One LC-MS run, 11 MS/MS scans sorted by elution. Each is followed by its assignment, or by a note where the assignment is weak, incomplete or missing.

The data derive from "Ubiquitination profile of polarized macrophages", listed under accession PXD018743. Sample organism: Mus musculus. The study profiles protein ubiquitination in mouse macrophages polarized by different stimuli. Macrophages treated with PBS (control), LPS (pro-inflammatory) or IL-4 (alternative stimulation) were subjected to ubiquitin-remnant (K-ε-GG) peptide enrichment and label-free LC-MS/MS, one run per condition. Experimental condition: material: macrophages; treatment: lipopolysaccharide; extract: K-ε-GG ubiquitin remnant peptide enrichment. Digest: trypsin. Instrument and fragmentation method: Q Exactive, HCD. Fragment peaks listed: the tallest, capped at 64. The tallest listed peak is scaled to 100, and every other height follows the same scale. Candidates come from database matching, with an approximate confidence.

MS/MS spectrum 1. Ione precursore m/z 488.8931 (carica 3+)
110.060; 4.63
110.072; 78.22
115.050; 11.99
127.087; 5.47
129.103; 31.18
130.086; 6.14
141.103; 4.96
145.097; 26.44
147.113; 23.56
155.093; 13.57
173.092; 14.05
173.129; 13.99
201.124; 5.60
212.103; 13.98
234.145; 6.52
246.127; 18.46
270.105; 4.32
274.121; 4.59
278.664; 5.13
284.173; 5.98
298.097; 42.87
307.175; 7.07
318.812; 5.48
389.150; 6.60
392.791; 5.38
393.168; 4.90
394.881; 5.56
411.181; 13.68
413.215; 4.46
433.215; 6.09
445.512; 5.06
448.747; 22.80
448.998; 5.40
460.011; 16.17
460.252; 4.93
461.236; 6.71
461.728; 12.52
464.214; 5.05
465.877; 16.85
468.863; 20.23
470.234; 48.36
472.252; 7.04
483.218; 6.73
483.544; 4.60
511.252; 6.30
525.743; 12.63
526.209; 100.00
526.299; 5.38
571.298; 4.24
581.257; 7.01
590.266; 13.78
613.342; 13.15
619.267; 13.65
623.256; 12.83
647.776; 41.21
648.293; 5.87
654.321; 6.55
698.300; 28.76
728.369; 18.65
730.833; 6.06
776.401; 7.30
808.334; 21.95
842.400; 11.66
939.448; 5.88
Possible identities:
1. HC[Carbamidomethyl]IDPNDSK[GG]HK	firm, 99%
Neutral mass: 1463.657 Da
Explained peaks: 147.113 y1, 284.173 y2, 613.342 y4, 307.175 y4 2+, 728.369 y5, 842.400 y6, 470.234 y7 2+, 298.097 b2, 411.181 b3, 526.209 b4, 623.256 b5, 129.103 y1-H2O, 130.086 y1-NH3, 461.236 y7-H2O 2+, 461.728 y7-NH3 2+, 393.168 b3-H2O, 270.105 a2, 483.218 precursor-NH3 3+, 212.103 internal PN, 246.127 internal C[Carbamidomethyl]I-CO, 274.121 internal C[Carbamidomethyl]I, 389.150 internal C[Carbamidomethyl]ID, 110.072 imm H

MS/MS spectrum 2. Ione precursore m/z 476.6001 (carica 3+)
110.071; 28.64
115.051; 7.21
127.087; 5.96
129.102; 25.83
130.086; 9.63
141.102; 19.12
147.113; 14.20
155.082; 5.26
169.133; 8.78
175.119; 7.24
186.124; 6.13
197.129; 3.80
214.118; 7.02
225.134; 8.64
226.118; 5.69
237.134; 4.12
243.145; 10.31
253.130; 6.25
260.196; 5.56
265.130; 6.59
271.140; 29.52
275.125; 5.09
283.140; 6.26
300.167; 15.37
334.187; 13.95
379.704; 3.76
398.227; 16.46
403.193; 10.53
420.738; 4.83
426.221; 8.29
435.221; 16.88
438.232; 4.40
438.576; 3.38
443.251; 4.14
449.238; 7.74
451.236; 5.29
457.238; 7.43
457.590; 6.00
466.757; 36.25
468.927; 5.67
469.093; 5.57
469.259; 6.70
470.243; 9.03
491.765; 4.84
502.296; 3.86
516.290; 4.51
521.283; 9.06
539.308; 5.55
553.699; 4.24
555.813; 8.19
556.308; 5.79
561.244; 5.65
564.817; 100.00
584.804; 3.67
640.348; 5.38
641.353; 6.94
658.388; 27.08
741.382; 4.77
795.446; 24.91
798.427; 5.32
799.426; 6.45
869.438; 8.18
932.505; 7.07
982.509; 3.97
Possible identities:
1. GK[GG]PVHHGVNQLK	firm, 99%
Neutral mass: 1426.778 Da
Explained peaks: 147.113 y1, 260.196 y2, 502.296 y4, 658.388 y6, 795.446 y7, 398.227 y7 2+, 932.505 y8, 466.757 y8 2+, 516.290 y9 2+, 564.817 y10 2+, 457.590 y11 3+, 300.167 b2, 584.804 b10 2+, 129.102 y1-H2O, 130.086 y1-NH3, 556.308 y10-NH3 2+, 283.140 b2-NH3, 169.133 internal PV-CO, 186.124 internal VN-CO, 197.129 internal PV, 214.118 internal VN, 237.134 internal VH, 271.140 internal GVN, 275.125 internal HH, 334.187 internal PVH, 110.071 imm H

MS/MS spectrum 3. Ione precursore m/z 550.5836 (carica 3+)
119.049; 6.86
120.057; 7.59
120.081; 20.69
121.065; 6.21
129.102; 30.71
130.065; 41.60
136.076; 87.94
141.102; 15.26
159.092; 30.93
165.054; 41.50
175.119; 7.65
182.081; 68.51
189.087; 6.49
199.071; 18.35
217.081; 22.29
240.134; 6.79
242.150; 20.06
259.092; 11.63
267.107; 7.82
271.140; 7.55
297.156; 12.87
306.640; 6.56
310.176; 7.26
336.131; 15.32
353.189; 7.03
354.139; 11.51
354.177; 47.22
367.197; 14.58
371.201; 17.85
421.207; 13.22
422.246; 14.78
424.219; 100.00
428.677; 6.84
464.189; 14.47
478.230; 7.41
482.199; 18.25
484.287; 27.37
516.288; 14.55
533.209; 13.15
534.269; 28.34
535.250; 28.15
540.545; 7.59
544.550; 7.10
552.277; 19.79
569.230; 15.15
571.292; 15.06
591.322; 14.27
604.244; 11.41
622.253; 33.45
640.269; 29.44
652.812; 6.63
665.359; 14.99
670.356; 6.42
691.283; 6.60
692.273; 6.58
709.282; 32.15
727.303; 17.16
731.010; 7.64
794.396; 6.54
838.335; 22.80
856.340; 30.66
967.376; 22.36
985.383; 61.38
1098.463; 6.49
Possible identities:
1. ESHQSASEELQK[GG]Y	firm, 99%
Neutral mass: 1648.729 Da
Explained peaks: 182.081 y1, 424.219 y2, 552.277 y3, 665.359 y4, 794.396 y5, 217.081 b2, 354.139 b3, 482.199 b4, 569.230 b5, 640.269 b6, 727.303 b7, 856.340 b8, 428.677 b8 2+, 985.383 b9, 1098.463 b10, 534.269 y3-H2O, 535.250 y3-NH3, 199.071 b2-H2O, 336.131 b3-H2O, 464.189 b4-H2O, 622.253 b6-H2O, 709.282 b7-H2O, 838.335 b8-H2O, 967.376 b9-H2O, 189.087 a2, 242.150 internal LQ, 259.092 internal EE, 371.201 internal QK[GG], 484.287 internal LQK[GG], 136.076 imm Y

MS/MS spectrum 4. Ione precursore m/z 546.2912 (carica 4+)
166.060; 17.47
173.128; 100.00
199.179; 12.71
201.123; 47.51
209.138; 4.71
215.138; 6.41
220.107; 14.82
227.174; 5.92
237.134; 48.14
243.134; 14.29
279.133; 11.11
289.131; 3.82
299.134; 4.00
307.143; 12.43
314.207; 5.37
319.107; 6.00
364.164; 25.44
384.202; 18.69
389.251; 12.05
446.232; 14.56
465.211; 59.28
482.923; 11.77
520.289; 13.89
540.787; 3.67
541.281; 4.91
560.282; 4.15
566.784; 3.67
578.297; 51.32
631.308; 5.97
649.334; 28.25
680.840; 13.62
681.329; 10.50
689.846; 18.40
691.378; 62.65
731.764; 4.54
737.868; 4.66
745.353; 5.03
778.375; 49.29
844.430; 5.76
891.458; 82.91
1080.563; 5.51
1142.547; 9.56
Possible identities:
1. VHFKPK[GG]DNPNSILLTGC[Carbamidomethyl]K	tentative, 50%
2. VHFK[GG]PKDNPNSILLTGC[Carbamidomethyl]K	tentative, 45%
Neutral mass: 2181.136 Da
Explained peaks, taking the likeliest candidate: 307.143 y2, 364.164 y3, 465.211 y4, 578.297 y5, 691.378 y6, 237.134 b2, 384.202 b3, 1080.563 b8, 540.787 b8 2+, 689.846 b11 2+, 289.131 y2-H2O, 560.282 y5-H2O, 891.458 y15-NH3 2+, 680.840 b11-H2O 2+, 681.329 b11-NH3 2+, 737.868 b12-NH3 2+, 209.138 a2, 173.128 internal SI-CO, 199.179 internal IL-CO, 201.123 internal SI, 215.138 internal LT, 227.174 internal IL, 299.134 internal PNS, 314.207 internal SIL, 319.107 internal TGC[Carbamidomethyl]

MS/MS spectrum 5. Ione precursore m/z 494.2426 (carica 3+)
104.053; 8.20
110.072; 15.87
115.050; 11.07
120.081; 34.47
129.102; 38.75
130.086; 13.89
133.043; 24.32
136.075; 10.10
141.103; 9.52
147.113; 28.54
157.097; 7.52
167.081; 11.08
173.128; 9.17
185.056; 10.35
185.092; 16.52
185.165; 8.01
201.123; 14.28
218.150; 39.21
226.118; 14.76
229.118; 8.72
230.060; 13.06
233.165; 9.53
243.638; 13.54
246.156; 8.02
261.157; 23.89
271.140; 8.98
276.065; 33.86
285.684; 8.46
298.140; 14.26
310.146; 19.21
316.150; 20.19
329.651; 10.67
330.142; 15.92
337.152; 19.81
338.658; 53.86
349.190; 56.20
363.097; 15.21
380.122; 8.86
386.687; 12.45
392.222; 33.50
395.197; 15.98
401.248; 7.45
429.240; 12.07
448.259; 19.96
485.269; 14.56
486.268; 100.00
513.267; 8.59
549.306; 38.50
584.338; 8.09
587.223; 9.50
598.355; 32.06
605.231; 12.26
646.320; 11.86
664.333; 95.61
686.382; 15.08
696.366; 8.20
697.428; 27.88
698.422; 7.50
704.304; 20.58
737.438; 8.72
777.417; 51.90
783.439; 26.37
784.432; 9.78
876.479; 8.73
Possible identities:
1. C[Carbamidomethyl]DSK[GG]VLDTVMAK	firm, 99%
Neutral mass: 1479.706 Da
Explained peaks: 147.113 y1, 218.150 y2, 349.190 y3, 448.259 y4, 549.306 y5, 664.333 y6, 777.417 y7, 876.479 y8, 276.065 b2, 363.097 b3, 605.231 b4, 704.304 b5, 129.102 y1-H2O, 130.086 y1-NH3, 201.123 y2-NH3, 646.320 y6-H2O, 587.223 b4-H2O, 133.043 a1, 298.140 internal DTV-H2O, 316.150 internal DTV, 104.053 imm M

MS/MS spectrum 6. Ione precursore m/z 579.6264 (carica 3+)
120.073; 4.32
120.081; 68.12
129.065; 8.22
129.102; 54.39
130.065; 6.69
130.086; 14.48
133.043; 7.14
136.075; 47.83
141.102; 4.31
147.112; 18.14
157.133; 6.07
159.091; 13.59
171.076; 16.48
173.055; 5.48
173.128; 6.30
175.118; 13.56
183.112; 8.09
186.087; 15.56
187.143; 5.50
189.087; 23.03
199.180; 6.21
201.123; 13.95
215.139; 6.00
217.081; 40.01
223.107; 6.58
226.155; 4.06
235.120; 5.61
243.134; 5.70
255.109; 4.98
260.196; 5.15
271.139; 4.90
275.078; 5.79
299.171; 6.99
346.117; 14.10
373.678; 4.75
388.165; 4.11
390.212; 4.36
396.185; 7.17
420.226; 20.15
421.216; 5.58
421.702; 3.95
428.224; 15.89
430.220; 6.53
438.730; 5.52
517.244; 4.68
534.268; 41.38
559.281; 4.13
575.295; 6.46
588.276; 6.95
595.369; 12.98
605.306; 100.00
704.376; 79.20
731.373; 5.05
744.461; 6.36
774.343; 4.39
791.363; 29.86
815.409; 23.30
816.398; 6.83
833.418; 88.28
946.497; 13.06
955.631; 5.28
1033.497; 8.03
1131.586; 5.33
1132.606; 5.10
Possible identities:
1. TDFK[GG]NALQ[Deamidated]VANC[Carbamidomethyl]LK	good, 90%
Neutral mass: 1735.857 Da
Explained peaks: 147.112 y1, 260.196 y2, 420.226 y3, 534.268 y4, 605.306 y5, 704.376 y6, 833.418 y7, 946.497 y8, 1131.586 y10, 217.081 b2, 791.363 b6, 396.185 b6 2+, 1033.497 b8, 517.244 b8 2+, 129.102 y1-H2O, 130.086 y1-NH3, 816.398 y7-NH3, 588.276 b4-H2O, 774.343 b6-NH3, 189.087 a2, 186.087 internal NA, 215.139 internal LQ[Deamidated]-CO, 243.134 internal LQ[Deamidated], 275.078 internal NC[Carbamidomethyl], 299.171 internal NAL, 346.117 internal ANC[Carbamidomethyl], 388.165 internal NC[Carbamidomethyl]L, 390.212 internal FK[GG], 428.224 internal K[GG]NA, 575.295 internal FK[GG]NA, 120.081 imm F, 133.043 imm C(cam)

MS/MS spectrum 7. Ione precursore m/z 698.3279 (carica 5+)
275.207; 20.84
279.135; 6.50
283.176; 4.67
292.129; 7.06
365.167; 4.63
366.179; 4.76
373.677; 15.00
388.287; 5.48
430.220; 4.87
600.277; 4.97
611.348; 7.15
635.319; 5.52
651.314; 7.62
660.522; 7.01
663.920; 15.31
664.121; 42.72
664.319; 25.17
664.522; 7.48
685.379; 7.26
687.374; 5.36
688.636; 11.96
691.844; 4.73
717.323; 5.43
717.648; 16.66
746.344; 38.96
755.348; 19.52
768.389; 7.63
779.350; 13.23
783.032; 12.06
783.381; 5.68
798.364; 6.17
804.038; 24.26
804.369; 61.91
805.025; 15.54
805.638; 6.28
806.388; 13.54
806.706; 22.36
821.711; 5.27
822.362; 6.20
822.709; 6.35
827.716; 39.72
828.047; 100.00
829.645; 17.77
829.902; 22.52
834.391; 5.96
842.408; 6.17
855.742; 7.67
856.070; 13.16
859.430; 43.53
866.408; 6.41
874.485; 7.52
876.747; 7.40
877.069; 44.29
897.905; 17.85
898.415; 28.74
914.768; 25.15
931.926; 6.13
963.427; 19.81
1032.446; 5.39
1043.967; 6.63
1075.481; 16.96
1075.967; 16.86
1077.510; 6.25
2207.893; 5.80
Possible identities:
1. DGPGKYQLFAFISHMGTSTM[Oxidation]C[Carbamidomethyl]GHYVC[Carbamidomethyl]HIKK picked at isotope +1	good, 85%
2. other	speculative, 15%
Neutral mass: 3486.603 Da (M+1 peak)
Explained peaks: 275.207 y2, 388.287 y3, 685.379 y5, 651.314 y10 2+, 897.905 y15 2+, 963.427 y16 2+, 1075.481 y18 2+, 717.323 y18 3+, 804.038 y20 3+, 827.716 y21 3+, 876.747 y22 3+, 746.344 b7, 373.677 b7 2+, 859.430 b8, 430.220 b8 2+, 600.277 b6-H2O, 365.167 b7-NH3 2+, 842.408 b8-NH3, 866.408 b16-H2O 2+, 283.176 internal PGK, 366.179 internal FAF, 804.369 y20 3+ iso1, 828.047 y21 3+ iso1

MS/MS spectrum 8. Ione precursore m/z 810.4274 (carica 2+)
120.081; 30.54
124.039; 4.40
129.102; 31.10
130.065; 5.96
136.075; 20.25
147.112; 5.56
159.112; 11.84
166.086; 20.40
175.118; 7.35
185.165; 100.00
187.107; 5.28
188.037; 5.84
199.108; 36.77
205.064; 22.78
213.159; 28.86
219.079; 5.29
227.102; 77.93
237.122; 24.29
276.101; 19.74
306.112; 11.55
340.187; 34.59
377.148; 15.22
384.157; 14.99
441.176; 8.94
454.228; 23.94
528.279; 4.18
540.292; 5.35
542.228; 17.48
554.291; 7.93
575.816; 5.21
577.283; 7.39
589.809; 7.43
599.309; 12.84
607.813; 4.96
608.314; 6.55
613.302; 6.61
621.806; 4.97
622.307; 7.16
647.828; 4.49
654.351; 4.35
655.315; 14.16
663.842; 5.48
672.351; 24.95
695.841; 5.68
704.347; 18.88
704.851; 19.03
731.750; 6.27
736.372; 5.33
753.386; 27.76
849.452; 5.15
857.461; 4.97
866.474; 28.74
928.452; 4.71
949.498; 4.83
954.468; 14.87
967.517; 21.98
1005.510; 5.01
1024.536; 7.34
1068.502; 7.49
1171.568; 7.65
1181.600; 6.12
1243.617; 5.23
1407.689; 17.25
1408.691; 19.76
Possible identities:
1. VIPELNGK[GG]LTGM[Oxidation]AF	firm, 99%
Neutral mass: 1618.840 Da
Explained peaks: 166.086 y1, 237.122 y2, 384.157 y3, 441.176 y4, 542.228 y5, 655.315 y6, 954.468 y8, 1068.502 y9, 1181.600 y10, 1407.689 y12, 704.347 y12 2+, 213.159 b2, 672.351 y12-CH4SO 2+, 695.841 y12-NH3 2+, 185.165 a2, 276.101 internal GM[Oxidation]A, 306.112 internal TGM[Oxidation], 340.187 internal IPE, 377.148 internal TGM[Oxidation]A, 454.228 internal PELN, 753.386 internal PELNGK[GG], 120.081 imm F, 704.851 y12 2+ iso1, 1408.691 y12 iso1

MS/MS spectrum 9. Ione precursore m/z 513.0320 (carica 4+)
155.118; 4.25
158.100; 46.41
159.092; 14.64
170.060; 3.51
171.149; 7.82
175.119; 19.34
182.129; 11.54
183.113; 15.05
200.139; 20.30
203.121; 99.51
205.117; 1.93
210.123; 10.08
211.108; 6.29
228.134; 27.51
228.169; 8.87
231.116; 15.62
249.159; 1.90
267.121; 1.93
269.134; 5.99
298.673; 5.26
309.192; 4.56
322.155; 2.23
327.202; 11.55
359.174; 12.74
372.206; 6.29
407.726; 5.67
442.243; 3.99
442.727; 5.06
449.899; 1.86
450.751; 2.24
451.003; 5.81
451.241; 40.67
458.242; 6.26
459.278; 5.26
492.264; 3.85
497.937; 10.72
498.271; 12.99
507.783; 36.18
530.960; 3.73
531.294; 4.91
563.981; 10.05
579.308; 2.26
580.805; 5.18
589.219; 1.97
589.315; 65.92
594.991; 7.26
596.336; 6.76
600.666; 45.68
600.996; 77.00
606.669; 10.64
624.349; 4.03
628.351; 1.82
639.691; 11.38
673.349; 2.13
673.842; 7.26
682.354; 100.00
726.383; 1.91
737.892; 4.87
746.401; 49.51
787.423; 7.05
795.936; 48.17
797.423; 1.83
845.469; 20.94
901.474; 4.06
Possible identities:
1. MVQVVKWYLSAFHAGRR picked at isotope +1	firm, 99%
Neutral mass: 2048.099 Da (M+1 peak)
Explained peaks: 175.119 y1, 459.278 y4, 596.336 y5, 298.673 y5 2+, 372.206 y6 2+, 407.726 y7 2+, 901.474 y8, 451.241 y8 2+, 507.783 y9 2+, 589.315 y10 2+, 682.354 y11 2+, 746.401 y12 2+, 497.937 y12 3+, 795.936 y13 2+, 530.960 y13 3+, 845.469 y14 2+, 563.981 y14 3+, 606.669 y15 3+, 639.691 y16 3+, 231.116 b2, 359.174 b3, 458.242 b4, 579.308 y5-NH3, 726.383 y6-NH3, 797.423 y7-NH3, 442.727 y8-NH3 2+, 580.805 y10-NH3 2+, 673.349 y11-H2O 2+, 673.842 y11-NH3 2+, 737.892 y12-NH3 2+, 787.423 y13-NH3 2+, 203.121 a2, 200.139 internal VQ-CO, 228.134 internal VQ, 228.169 internal VK, 327.202 internal VQV, 159.092 imm W, 498.271 y12 3+ iso1, 531.294 y13 3+ iso1

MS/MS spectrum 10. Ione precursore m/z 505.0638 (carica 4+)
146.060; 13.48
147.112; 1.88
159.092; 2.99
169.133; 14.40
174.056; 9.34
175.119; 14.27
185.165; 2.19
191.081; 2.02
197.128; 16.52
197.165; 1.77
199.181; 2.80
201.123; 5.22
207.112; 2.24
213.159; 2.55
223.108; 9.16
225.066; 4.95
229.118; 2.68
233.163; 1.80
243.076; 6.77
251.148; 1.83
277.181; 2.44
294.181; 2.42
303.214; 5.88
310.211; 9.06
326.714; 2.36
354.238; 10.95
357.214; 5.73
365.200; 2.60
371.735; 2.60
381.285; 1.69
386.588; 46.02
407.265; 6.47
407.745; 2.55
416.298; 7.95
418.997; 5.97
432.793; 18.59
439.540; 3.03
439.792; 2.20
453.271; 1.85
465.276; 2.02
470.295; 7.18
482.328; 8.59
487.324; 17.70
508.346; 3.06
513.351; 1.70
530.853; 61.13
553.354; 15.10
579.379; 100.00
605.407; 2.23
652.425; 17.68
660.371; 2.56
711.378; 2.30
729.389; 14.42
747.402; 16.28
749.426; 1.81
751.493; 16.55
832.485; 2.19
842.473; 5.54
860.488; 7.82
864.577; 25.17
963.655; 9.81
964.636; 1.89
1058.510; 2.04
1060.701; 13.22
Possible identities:
1. KLDLW[Trp->Kynurenin]SLPPVLVVHLKR	good, 90%
Neutral mass: 2016.226 Da
Explained peaks: 175.119 y1, 303.214 y2, 416.298 y3, 553.354 y4, 277.181 y4 2+, 652.425 y5, 326.714 y5 2+, 751.493 y6, 864.577 y7, 432.793 y7 2+, 482.328 y8 2+, 1060.701 y9, 530.853 y9 2+, 354.238 y9 3+, 579.379 y10 2+, 386.588 y10 3+, 357.214 b3, 470.295 b4, 660.371 b5, 747.402 b6, 860.488 b7, 453.271 b4-NH3, 729.389 b6-H2O, 365.200 b6-H2O 2+, 842.473 b7-H2O, 169.133 internal PV-CO, 185.165 internal VL-CO, 197.128 internal PV, 201.123 internal SL, 213.159 internal VL, 229.118 internal LD, 251.148 internal HL, 294.181 internal PPV, 310.211 internal PVL, 407.265 internal LPPV, 508.346 internal PVLVV, 159.092 imm W

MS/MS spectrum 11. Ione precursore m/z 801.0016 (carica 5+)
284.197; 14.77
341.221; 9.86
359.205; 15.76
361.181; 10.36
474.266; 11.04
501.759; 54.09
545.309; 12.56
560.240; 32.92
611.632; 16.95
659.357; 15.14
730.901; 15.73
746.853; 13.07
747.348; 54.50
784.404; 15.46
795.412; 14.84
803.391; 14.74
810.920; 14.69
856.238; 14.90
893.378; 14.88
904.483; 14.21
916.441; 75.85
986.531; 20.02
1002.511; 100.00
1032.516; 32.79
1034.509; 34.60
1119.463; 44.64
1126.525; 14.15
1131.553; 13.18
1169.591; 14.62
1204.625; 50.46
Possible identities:
1. LHPQQVEAELFLTK[GG]SFWPELPNHVDAAYEHPSR picked at isotope +1	tentative, 60%
2. other	tentative, 40%
Neutral mass: 3999.972 Da (M+1 peak)
Explained peaks: 359.205 y3, 746.853 y13 2+, 803.391 y14 2+, 916.441 y16 2+, 1126.525 y19 2+, 1032.516 b9